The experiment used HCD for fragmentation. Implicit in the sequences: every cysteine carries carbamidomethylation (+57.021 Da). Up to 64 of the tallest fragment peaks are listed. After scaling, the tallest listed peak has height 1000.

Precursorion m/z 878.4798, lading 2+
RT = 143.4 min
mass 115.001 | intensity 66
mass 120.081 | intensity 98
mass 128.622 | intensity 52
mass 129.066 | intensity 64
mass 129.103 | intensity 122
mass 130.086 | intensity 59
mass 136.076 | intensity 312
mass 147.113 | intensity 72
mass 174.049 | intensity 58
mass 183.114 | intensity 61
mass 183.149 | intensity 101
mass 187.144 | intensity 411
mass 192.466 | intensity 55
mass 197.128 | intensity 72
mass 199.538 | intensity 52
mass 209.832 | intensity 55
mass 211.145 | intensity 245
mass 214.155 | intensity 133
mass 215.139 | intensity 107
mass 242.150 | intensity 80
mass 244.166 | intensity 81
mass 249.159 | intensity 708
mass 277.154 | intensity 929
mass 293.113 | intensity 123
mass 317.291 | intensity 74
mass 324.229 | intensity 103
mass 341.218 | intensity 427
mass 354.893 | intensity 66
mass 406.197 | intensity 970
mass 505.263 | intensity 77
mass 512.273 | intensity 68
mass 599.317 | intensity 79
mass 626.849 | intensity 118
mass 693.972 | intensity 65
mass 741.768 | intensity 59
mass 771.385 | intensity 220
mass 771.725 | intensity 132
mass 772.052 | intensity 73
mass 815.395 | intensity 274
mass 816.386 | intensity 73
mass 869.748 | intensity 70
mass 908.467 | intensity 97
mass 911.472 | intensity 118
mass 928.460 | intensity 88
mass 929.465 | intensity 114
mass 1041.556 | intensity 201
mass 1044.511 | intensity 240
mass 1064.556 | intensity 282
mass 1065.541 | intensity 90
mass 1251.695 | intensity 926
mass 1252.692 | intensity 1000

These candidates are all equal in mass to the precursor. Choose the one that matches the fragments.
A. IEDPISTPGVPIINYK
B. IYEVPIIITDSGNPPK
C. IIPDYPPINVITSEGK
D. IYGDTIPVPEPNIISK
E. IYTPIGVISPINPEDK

B, IYEVPIIITDSGNPPK. Matching b and y ions: 1 for A, 10 for B, 2 for C, 2 for D and 2 for E.

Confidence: very high, 99%
Peaks accounted for: y1 147.113; y2 244.166; y3 341.218; y6 599.317; y8 815.395; y10 1041.556; y12 1251.695; b2 277.154; b3 406.197; b4 505.263; y1-H2O 129.103; y1-NH3 130.086; a2 249.159; int PI-CO 183.149; int IT-CO 187.144; int VP 197.128; int PI 211.145; int IT 215.139; int YE 293.113; int PII 324.229; imm. Y 136.076; y12 M+1 1252.692